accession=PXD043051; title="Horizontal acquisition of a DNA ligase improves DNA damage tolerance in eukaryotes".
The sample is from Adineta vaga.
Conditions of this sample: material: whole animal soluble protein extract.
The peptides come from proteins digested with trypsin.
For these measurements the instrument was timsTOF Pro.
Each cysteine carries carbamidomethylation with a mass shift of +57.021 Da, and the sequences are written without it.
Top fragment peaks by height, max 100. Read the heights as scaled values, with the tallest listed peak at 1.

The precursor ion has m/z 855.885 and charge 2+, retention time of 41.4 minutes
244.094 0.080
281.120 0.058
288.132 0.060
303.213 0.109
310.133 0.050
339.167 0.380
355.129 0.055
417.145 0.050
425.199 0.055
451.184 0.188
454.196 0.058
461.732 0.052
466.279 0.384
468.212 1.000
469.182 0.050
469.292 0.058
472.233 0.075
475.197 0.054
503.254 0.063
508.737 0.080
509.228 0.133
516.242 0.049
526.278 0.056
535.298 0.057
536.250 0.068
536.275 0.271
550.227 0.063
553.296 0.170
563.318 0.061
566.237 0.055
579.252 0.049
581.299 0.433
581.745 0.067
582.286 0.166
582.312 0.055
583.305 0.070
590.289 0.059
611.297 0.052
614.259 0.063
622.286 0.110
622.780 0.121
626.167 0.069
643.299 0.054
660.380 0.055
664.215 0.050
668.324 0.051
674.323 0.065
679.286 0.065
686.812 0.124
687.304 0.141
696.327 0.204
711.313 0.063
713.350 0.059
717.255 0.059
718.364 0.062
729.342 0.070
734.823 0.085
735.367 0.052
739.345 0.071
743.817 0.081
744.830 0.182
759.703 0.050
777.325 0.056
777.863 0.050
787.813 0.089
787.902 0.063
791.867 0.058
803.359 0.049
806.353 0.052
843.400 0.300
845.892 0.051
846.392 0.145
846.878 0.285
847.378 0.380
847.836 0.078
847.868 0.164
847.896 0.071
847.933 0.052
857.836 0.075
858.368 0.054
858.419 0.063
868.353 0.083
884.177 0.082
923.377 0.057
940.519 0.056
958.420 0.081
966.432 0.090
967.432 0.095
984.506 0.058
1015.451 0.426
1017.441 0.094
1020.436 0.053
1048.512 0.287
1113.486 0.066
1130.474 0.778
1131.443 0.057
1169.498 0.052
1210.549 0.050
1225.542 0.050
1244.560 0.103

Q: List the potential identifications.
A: [Gln->pyro-Glu]-QINEIDGDFDDYRK (99%)

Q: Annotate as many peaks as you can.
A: 244.094 = int. NE; 303.213 = y2; 339.167 = b3; 451.184 = b4-NH3; 466.279 = y3; 468.212 = b4; 550.227 = int. DDYR; 553.296 = a5; 581.299 = b5; 622.286 = y10²⁺; 668.324 = a6; 679.286 = b6-NH3; 686.812 = y11²⁺; 696.327 = b6; 734.823 = y12-H2O²⁺; 743.817 = y12²⁺; 791.867 = y13-NH3²⁺; 843.400 = y6; 846.878 = prec-H2O²⁺; 847.378 = prec-NH3²⁺; 868.353 = b8; 958.420 = y7; 1015.451 = b9; 1130.474 = b10; 1225.542 = y10-H2O